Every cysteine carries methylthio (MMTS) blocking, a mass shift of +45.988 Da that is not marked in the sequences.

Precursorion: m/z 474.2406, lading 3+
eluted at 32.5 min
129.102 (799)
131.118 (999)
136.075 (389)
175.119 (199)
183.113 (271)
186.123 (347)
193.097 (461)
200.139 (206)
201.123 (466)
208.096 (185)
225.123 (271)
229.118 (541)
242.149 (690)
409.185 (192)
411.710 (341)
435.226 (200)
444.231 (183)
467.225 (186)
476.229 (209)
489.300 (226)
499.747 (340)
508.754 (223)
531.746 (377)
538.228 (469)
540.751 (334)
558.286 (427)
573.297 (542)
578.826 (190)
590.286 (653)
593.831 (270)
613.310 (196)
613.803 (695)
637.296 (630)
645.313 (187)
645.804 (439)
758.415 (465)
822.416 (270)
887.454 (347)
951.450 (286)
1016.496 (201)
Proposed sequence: LQVEEGKVESM[Oxidation]R (secure, 99%)
PTMs: oxidation on M11
Monoisotopic mass: 1419.7028 Da
Mass error: -2.0 ppm
Intensity explained: 55%
Bond coverage: 8 of 11
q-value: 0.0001
Protein: TATA element modulatory factor 1 TATA binding domain-containing protein (MARPO_0013s0180, A0A2R6XIP2)
Measured neutral mass: 1419.700 Da
Marked peaks:
175.119,y1
409.185,y3
538.228,y4
637.296,y5
822.416,y7
411.710,y7 2+
951.450,y8
476.229,y8 2+
540.751,y9 2+
590.286,y10 2+
242.149,b2
573.297,y5-CH4SO
758.415,y7-CH4SO
887.454,y8-CH4SO
444.231,y8-CH4SO 2+
467.225,y8-H2O 2+
1016.496,y9-CH4SO
508.754,y9-CH4SO 2+
531.746,y9-H2O 2+
558.286,y10-CH4SO 2+
645.313,y11-H2O 2+
645.804,y11-NH3 2+
225.123,b2-NH3

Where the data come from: The specimen is from Marchantia polymorpha. Digestion was done with trypsin. The instrument in this experiment was Orbitrap Exploris 480; ions were fragmented by HCD.